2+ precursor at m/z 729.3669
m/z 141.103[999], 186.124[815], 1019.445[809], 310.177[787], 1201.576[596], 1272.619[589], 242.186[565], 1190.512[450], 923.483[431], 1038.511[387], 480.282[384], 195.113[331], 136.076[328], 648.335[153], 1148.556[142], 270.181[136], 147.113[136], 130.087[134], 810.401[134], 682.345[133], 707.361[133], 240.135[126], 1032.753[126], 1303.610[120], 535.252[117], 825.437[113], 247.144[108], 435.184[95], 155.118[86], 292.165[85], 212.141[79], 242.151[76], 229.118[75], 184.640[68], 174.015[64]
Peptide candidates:
#1 (cam)-KAYDLQSDAVYK: 85%
#2 other: 15%
PTMs: carbamidomethylation on the N-terminus; Bonds covered: 9 of 11; Taxon: Mus musculus
What each peak is: y1+ 147.113 | y2+ 310.177 | y4+ 480.282 | y6+ 682.345 | y7+ 810.401 | y8+ 923.483 | y9+ 1038.511 | y10+ 1201.576 | y11+ 1272.619 | b1+ 186.124 | b4+ 535.252 | b5+ 648.335 | b10+ 1148.556 | y1-NH3+ 130.087 | y2-H2O+ 292.165 | b2-NH3+ 240.135 | int DL 229.118 | int LQ 242.151 | Y immonium 136.076

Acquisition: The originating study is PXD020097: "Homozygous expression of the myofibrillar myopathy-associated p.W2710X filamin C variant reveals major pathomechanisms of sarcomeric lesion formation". Origin (species): Mus musculus. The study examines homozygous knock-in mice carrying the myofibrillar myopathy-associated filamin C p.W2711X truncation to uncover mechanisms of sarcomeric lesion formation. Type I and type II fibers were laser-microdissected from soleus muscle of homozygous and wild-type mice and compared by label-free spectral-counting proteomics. The sample: material: soleus muscle fiber sarcoplasm, laser-microdissected; extract: tryptic digest. Protease used: trypsin. MS instrument: Q Exactive.